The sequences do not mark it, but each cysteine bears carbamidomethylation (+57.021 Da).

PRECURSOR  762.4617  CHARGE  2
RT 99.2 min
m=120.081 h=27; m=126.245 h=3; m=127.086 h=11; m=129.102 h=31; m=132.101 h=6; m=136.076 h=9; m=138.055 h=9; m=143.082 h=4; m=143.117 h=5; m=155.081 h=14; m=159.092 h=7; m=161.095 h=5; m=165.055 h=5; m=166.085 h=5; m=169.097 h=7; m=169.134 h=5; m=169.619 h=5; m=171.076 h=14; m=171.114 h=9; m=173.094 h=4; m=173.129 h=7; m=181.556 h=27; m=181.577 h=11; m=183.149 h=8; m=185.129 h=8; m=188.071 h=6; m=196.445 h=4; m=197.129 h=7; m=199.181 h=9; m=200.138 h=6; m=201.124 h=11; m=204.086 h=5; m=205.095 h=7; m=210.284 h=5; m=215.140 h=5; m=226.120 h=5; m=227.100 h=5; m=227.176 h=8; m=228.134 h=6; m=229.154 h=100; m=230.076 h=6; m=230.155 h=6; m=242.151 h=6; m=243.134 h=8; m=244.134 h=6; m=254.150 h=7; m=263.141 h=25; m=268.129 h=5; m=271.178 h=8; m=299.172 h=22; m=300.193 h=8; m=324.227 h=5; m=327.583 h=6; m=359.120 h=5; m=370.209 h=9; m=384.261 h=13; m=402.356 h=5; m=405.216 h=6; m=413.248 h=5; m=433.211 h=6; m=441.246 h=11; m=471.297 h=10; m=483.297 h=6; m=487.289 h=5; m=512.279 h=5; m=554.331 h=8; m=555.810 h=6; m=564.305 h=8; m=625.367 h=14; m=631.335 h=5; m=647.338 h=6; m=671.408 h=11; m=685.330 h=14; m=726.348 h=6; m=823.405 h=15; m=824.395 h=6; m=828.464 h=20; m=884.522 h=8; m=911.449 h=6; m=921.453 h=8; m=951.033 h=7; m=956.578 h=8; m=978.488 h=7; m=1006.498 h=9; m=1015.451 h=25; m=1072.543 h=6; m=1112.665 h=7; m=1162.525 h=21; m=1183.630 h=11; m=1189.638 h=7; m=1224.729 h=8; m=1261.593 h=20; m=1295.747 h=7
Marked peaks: {"132.101": "y1+", "185.129": "b2+", "228.134": "int GGI", "229.154": "y2+", "242.151": "b3+", "271.178": "a4+", "299.172": "b4+", "300.193": "y3+", "483.297": "b6+", "554.331": "b7+", "625.367": "b8+", "1112.665": "y12+", "1224.729": "b14+", "1295.747": "b15+"}
Rank 1: LAGGIAAAISKTAVAPI (99%)
Modified residues: none | Calculated mass: 1522.9083 Da | Mass error: +0.4 ppm | Backbone bonds with an ion: 10 of 16 | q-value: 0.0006 | Protein's organism: Homo sapiens | Cleavage: one end was not made by the enzyme

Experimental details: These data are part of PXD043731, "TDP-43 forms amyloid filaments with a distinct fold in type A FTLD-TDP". Sampled organism(s): Homo sapiens. The digesting enzyme was chymotrypsin. The instrument was Orbitrap Eclipse, and the fragmentation method was HCD.